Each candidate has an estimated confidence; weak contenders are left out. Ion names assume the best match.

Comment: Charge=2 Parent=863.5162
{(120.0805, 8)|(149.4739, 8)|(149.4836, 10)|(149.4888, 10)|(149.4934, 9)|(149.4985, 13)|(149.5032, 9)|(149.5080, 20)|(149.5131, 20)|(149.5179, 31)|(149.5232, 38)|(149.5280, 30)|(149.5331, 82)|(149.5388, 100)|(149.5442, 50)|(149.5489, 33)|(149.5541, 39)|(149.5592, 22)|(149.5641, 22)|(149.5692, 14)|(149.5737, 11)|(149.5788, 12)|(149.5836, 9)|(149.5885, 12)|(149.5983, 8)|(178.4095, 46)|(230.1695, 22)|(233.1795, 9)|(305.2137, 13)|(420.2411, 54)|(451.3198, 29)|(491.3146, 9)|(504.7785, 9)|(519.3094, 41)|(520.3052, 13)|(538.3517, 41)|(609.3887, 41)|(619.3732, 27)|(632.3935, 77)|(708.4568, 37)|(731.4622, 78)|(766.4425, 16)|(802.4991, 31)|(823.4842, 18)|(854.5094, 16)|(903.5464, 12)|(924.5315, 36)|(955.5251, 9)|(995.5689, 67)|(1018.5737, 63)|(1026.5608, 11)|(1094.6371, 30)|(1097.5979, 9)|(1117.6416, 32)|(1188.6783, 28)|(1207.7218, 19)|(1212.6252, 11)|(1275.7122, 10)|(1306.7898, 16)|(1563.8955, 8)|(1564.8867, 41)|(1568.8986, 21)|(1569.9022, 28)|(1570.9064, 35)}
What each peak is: 305.21 -> intact tag, 420.24 -> b1, 451.32 -> y1, 491.31 -> a2, 519.31 -> b2, 538.35 -> y2, 609.39 -> y3, 632.39 -> b3, 708.46 -> y4, 731.46 -> b4, 802.50 -> b5, 823.48 -> y5, 854.51 -> parent-18^2+, 903.55 -> b6, 924.53 -> y6, 995.57 -> y7, 1018.57 -> b7, 1094.64 -> y8, 1117.64 -> b8, 1188.68 -> b9, 1207.72 -> y9, 1275.71 -> b10, 1306.79 -> y10
Top hit: (tmtpro)-DVLVATDVASK(tmtpro)
ID confidence: very strong
Modified residues: a TMTpro tag on the N-terminus and a TMTpro tag on K11 | Chemical formula: C64[13C]14H134N14[15N]4O24 | Explained intensity: 46% | Bond coverage: 10 of 10 | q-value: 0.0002 | From protein: Probable ATP-dependent RNA helicase DDX41 (DDX41, Q9UJV9) | Precursor neutral mass: 1725.018 Da | Order not shown by the fragments: none

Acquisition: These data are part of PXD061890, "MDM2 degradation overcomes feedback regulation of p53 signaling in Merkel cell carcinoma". The sample was obtained from Homo sapiens. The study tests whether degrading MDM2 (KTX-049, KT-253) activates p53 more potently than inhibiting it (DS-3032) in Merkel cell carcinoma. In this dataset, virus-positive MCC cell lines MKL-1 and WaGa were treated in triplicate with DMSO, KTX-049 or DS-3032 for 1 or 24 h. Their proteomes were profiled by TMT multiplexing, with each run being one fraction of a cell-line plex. Digestion of the proteins employed trypsin. Instrument: Orbitrap Fusion Lumos, HCD.